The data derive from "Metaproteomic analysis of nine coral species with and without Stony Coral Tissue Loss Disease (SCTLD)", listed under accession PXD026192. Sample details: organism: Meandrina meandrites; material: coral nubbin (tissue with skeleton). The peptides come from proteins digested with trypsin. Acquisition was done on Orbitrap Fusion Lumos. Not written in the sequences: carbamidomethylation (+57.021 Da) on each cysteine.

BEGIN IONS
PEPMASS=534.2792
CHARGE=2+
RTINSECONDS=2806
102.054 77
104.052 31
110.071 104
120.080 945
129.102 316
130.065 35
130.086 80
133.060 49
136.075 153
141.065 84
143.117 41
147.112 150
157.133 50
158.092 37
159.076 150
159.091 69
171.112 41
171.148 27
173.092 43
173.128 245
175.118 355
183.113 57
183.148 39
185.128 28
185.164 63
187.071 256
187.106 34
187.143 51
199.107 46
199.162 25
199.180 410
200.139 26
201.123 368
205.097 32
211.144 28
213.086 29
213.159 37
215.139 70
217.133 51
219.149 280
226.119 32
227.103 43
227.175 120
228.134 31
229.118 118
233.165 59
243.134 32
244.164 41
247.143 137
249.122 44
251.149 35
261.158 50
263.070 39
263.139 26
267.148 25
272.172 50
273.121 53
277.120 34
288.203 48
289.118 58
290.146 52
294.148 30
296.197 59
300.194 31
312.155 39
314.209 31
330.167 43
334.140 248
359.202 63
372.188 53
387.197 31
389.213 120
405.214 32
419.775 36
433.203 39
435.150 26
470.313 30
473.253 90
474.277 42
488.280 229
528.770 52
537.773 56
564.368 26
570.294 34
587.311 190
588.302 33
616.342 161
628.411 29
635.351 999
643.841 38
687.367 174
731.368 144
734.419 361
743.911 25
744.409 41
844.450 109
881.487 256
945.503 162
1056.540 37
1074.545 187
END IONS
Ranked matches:
1. GEFVFVVDR [high, 99%]
Mods: none; Calculated monoisotopic mass: 1066.5447 Da; Mass error: -0.8 ppm; Cleavages seen: 7 of 8; Order not fixed by the main ion series: G1-E2
Matched peaks:
175.118: y_1 +R
290.146: y_2 +D
389.213: y_3 +V
488.280: y_4 +V
635.351: y_5 +F
734.419: y_6 +V
881.487: y_7 +F
187.071: b_2 +GE
334.140: b_3 +F
433.203: b_4 +V
158.092: y_1-17
273.121: y_2-17
372.188: y_3-17
359.202: y_6-17^2
159.076: a_2
405.214: a_4
219.149: int(FV-28)
247.143: int(FV)
249.122: int(EF-28)
277.120: int(EF)
102.054: E immonium
120.080: F immonium